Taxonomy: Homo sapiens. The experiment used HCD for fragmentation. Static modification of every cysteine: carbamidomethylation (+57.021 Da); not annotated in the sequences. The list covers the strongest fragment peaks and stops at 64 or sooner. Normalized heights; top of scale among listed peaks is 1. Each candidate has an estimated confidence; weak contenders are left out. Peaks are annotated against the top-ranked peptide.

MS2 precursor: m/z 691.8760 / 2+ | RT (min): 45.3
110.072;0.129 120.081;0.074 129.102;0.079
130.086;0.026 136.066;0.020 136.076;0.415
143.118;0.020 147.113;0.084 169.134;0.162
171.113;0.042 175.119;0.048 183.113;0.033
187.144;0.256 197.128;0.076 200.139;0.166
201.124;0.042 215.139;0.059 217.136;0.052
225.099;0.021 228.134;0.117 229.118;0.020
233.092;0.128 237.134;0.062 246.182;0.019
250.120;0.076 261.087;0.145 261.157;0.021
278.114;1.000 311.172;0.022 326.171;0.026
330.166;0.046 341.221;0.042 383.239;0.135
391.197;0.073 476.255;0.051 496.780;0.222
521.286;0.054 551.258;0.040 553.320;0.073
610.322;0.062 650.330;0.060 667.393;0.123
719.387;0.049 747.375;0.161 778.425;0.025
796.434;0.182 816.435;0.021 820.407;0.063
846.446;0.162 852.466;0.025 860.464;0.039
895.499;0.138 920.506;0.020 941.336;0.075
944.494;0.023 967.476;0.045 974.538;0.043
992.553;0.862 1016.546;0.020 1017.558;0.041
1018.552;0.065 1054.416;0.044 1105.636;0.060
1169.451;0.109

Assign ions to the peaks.
- y1 +K, 147.113
- y2 +V, 246.182
- y3 +H, 383.239
- y6 +GNI, 667.393
- y7 +E, 796.434
- y8 +V, 895.499
- y9 +P, 992.553
- y9 2+, 496.780
- y10 +L, 1105.636
- y10 2+, 553.320
- b2 +YN, 278.114
- b3 +L, 391.197
- y1-H2O, 129.102
- y1-NH3, 130.086
- y7-H2O, 778.425
- y9-H2O, 974.538
- b2-NH3, 261.087
- a2, 250.120
- PV-CO internal, 169.134
- PV internal, 197.128
- NL-CO internal, 200.139
- VE-CO internal, 201.124
- NL internal, 228.134
- VE internal, 229.118
- HV internal, 237.134
- PVE internal, 326.171
- PVEGNI internal, 610.322
- imm(H), 110.072
- imm(Y), 136.076

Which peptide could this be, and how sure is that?
  YNLPVEGNIHVK, probability 99%

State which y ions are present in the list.
y1, y2, y3, y6, y7, y8, y9 and y10.

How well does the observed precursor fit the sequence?
The m/z should be 691.8750 in theory, so the error is +1.5 ppm.

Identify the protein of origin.
Gastrin-releasing peptide receptor (GRPR, P30550), residues 242 to 253.